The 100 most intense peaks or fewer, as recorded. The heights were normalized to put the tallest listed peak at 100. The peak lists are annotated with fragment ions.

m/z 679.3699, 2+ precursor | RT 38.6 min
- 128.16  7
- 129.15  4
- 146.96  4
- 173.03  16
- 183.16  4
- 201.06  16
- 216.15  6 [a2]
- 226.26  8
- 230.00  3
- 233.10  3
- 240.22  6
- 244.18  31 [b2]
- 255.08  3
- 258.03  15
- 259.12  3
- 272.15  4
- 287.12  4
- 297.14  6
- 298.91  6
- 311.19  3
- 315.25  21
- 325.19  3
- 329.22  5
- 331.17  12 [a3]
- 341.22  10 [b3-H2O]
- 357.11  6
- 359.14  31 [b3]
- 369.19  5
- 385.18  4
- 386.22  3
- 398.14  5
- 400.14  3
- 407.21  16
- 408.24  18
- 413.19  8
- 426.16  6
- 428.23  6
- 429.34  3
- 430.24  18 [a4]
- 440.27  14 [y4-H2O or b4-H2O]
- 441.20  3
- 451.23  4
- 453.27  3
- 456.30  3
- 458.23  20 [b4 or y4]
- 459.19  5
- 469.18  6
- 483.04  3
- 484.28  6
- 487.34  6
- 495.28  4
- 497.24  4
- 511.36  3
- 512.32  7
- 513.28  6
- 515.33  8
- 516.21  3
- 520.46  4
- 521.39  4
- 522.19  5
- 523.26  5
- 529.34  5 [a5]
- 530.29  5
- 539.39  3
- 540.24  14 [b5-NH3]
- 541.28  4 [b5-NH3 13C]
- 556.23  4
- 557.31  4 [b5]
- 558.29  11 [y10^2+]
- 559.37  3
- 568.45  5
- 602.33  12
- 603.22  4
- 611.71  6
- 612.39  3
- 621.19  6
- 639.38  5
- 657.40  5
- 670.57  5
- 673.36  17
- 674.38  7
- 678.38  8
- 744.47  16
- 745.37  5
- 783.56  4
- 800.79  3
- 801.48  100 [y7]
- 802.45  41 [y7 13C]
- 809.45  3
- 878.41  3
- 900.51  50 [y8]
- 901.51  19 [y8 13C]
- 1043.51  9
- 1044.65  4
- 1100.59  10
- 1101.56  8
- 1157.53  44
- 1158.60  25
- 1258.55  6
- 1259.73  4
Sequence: DKDVVLDDLIGR (0.95)
Chemical formula: C58H100N16O21 | Calculated monoisotopic mass: 1356.7249 Da | Error: +0.3 ppm | Explained intensity: 41% | Bonds covered: 4 of 11 | Precursor neutral mass: 1356.725 Da | Stretches of unproven order: D1-K2, L6-R12

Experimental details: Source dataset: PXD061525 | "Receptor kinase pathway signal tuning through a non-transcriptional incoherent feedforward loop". Species sampled: Arabidopsis thaliana. The sample: treatment: CLE45 peptide; material: roots; dose: 20 nM; time: 3 h treatment; extract: anti-GFP immunoprecipitate, gel lane 15-250 kDa. Enzymatic digestion was performed using trypsin. The peptides were measured on Orbitrap Fusion. The fragment scans are low resolution (about ±0.5 m/z).